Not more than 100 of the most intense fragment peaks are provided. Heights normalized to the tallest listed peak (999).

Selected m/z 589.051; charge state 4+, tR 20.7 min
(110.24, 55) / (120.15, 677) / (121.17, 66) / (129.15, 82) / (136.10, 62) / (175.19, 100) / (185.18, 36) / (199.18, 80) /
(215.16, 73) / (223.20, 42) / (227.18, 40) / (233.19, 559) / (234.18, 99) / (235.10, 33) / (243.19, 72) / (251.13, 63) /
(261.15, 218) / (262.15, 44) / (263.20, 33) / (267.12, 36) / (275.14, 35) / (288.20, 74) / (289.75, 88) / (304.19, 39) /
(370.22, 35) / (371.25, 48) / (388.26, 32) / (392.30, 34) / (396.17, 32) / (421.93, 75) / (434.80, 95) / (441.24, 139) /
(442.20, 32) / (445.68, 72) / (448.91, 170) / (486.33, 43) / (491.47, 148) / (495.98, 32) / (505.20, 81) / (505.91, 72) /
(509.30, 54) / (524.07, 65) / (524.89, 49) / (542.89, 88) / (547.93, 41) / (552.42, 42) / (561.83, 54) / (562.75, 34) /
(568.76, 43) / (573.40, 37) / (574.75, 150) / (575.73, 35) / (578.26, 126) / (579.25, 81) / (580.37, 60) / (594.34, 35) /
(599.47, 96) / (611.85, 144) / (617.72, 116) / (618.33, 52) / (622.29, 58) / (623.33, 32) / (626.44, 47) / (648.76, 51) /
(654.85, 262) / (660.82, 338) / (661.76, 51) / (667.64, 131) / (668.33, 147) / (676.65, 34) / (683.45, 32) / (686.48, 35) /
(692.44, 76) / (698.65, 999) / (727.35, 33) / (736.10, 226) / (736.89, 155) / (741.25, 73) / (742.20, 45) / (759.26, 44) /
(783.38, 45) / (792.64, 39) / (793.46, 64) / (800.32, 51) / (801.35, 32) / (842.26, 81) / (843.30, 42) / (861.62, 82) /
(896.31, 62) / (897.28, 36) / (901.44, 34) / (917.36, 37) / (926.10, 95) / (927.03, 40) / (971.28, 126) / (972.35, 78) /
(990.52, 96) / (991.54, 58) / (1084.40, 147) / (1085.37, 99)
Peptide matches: {"FLIEEHLHHIIETYHHER": 0.99}
Molecular formula: C108H157N31O29
Intensity explained: 56%
Bonds covered: 15 of 17
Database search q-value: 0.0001
Protein match: Nuclear cap-binding protein subunit 1 (Cbp80, Q7K4N3)
Precursor neutral mass: 2352.175 Da
Residues whose order the peaks leave open: F1-L2, H6-L7
Fragment ions: imm(F) 120.15 | imm(Y) 136.10 | y1 175.19 | a2 233.19 | b2 261.15 | y4^2 289.75 | y2 304.19 | y3 441.24 | y3 13C 442.20 | y11^3 491.47 | y8^2 542.89 | y13^3 574.75 | y4 578.26 | y9^2 599.47 | y14^3 617.72 | y15^3 660.82 | y10^2 668.33 | y16^3 698.65 | y17^3 or y11^2 736.10 | y5 741.25 | y5 13C 742.20 | y6 842.26 | y6 13C 843.30 | y13^2 861.62 | y14^2 926.10 | y7 971.28 | y7 13C 972.35 | y15^2 990.52 | y8 1084.40 | y8 13C 1085.37

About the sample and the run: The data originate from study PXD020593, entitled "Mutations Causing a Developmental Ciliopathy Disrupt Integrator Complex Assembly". The study covers Drosophila melanogaster and Homo sapiens. Sample details: strain: S2. The sample was digested using trypsin. The experiment used Orbitrap Fusion as its mass spectrometer. Low-resolution MS/MS; allow 0.5 m/z on fragment masses.